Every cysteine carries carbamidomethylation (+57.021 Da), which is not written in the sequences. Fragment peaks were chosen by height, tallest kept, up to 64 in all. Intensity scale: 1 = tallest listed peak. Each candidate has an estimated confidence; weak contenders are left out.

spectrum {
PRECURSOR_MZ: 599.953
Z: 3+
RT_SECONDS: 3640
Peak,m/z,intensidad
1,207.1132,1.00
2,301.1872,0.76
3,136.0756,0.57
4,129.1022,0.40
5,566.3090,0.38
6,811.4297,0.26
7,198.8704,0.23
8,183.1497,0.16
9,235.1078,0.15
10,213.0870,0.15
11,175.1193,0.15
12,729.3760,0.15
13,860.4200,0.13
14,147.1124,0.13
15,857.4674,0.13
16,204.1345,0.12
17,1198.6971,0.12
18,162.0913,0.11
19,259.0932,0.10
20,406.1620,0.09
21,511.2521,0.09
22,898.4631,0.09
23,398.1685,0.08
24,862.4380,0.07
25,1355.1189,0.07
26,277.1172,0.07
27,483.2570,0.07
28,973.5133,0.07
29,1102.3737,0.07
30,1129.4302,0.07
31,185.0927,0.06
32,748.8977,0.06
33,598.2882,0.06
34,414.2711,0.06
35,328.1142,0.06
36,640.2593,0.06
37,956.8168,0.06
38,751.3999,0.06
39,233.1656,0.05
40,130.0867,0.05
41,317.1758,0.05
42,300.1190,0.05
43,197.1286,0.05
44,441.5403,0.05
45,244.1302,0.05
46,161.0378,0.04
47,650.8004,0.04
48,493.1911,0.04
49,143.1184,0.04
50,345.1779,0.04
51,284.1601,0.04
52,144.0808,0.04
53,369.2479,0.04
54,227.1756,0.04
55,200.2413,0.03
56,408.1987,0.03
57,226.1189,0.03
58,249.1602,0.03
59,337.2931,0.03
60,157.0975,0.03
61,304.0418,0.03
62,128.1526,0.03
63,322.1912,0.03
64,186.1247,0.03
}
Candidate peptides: {"SFEEFLM[+15.9949]SPDANIPGK": "99%"}
Molecular formula: C80H120N18O27S
Share of listed intensity explained: 47%
Bond coverage: 9 of 15
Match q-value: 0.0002
Protein match: Dimethylargininase (A0A5K4F1Q9)
Species: Schistosoma mansoni
Neutral mass: 1796.837 Da
Stretches of unproven order: S1-F2, L6-M7, P9-N12
Peaks accounted for: 129.1022 [y1-H2O] | 130.0867 [y1-NH3] | 147.1124 [y1] | 186.1247 [y2-H2O] | 204.1345 [y2] | 207.1132 [a2] | 235.1078 [b2] | 284.1601 [y3-NH3] | 300.1190 [int(SPD)] | 301.1872 [y3] | 398.1685 [int(PDAN)] | 406.1620 [int(FEE)] | 414.2711 [y4] | 493.1911 [b4] | 511.2521 [int(PDANI)] | 640.2593 [b5] | 811.4297 [y8] | 898.4631 [y9]

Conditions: Taxonomy: Schistosoma mansoni. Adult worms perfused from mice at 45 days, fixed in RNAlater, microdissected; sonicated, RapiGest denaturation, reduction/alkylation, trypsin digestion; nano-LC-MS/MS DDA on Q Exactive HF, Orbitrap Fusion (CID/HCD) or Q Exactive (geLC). The sample: material: esophageal fragment; time: adult, 45 days after mouse infection. Enzyme: trypsin.